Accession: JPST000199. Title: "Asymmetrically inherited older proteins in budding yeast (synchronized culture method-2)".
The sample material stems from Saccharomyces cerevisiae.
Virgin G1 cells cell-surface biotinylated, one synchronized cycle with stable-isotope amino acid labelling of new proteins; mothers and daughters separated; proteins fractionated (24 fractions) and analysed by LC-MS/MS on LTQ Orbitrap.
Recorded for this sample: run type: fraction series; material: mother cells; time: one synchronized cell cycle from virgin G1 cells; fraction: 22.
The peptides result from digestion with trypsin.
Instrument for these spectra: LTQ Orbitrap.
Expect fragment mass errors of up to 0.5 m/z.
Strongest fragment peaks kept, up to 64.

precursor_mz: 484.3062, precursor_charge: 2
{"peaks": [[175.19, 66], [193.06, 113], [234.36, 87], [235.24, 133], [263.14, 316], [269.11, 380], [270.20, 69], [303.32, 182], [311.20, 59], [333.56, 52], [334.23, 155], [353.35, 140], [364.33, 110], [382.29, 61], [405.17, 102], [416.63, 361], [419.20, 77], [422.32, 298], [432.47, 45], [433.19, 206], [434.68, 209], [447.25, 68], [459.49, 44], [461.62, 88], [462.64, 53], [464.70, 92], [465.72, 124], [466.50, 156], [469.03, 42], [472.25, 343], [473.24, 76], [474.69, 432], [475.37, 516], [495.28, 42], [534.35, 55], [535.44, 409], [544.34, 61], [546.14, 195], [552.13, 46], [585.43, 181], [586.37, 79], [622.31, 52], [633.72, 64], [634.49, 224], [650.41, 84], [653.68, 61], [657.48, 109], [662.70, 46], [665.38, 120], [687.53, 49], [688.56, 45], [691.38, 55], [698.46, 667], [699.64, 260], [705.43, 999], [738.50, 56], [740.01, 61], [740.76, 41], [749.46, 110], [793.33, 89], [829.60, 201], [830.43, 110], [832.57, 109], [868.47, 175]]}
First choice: VYAVILQR[Label:13C(6)], very strong
Mods: a heavy SILAC label on R8
Precursor error: +2.1 ppm
Bonds covered: 5 of 7
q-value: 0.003
Species: Saccharomyces cerevisiae
Peak labels: y3 = 422.32; y4 = 535.44; y5 = 634.49; y6 = 705.43; y6++ = 353.35; y7 = 868.47; y7++ = 434.68; b2 = 263.14; b3 = 334.23; b4 = 433.19; b5 = 546.14; a2 = 235.24; y3-NH3 or a4 = 405.17; parent-H2O++ = 475.37